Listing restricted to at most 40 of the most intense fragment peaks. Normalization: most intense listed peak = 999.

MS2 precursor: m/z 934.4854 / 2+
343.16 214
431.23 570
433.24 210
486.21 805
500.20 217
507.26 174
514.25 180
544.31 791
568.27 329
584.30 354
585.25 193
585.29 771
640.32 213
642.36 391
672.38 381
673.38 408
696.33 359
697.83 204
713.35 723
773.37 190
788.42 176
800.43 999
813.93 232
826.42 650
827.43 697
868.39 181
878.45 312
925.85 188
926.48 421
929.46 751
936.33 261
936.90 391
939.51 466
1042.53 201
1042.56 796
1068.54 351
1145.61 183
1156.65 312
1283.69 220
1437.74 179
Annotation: {"431.23": "y3 +QQR", "544.31": "y4 +L", "672.38": "y5 +Q", "800.43": "y6 +Q", "929.46": "y7 +E", "1042.56": "y8 +L", "1283.69": "y10 +QI", "642.36": "y10^2", "486.21": "b4", "585.29": "b5 +V", "713.35": "b6 +Q", "826.42": "b7 +I", "939.51": "b8 +L", "1068.54": "b9 +E", "1437.74": "b12 +QQL", "568.27": "b5-NH3", "696.33": "b6-NH3"}
Plausible peptides:
#1 LEQDVQILEQQLQQR (almost certain)
PTMs: none; Formula: C79H134N24O28; Theoretical neutral mass: 1866.9799 Da; Precursor mass error: -12.7 ppm; Bond coverage: 9 of 14; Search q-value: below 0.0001

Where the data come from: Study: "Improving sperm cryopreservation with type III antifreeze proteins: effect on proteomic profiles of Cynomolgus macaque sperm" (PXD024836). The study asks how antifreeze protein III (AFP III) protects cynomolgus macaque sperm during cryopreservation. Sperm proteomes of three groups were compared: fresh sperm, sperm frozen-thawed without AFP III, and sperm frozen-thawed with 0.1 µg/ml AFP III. The sample: organism: Macaca fascicularis; material: sperm. Enzyme used for proteolysis: trypsin. Data were collected on timsTOF Pro.